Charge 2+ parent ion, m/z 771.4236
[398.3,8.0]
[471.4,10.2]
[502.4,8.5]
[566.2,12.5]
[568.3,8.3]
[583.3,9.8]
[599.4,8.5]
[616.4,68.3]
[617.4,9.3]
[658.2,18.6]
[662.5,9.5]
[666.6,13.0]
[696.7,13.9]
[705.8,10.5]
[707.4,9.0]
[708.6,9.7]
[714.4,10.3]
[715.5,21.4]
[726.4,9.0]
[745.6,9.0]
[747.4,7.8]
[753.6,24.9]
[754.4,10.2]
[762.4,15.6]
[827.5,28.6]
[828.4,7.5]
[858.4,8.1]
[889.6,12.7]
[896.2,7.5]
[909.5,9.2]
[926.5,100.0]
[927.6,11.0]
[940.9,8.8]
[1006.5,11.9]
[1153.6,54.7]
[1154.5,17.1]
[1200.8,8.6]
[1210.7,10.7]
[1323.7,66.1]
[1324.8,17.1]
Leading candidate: DILEQDLVNLGISI (confidence 0.99)
Molecular formula: C68H116N16O24 | Calculated mass: 1540.8348 Da | Precursor error: -1.4 ppm | Order taken from the database: D1-L3, S13-I14
Explained peaks: y5+ (502.4) | y6+ (616.4) | y7+ (715.5) | y11+ (1200.8) | b4+ (471.4) | b5+ (599.4) | b6+ (714.4) | b7+ (827.5) | b8+ (926.5) | b10+ (1153.6) | b11+ (1210.7) | b12+ (1323.7) | b8-NH3+ (909.5) | p-H2O++ (762.4) | y6+ isotope (617.4) | b7+ isotope (828.4) | b8+ isotope (927.6) | b10+ isotope (1154.5) | b12+ isotope (1324.8)

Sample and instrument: The study covers Bathymodiolus thermophilus and Bathymodiolus azoricus. The sample: material: gill tissue. Digestion of the proteins employed trypsin. Fragment m/z values are accurate only to about 0.5.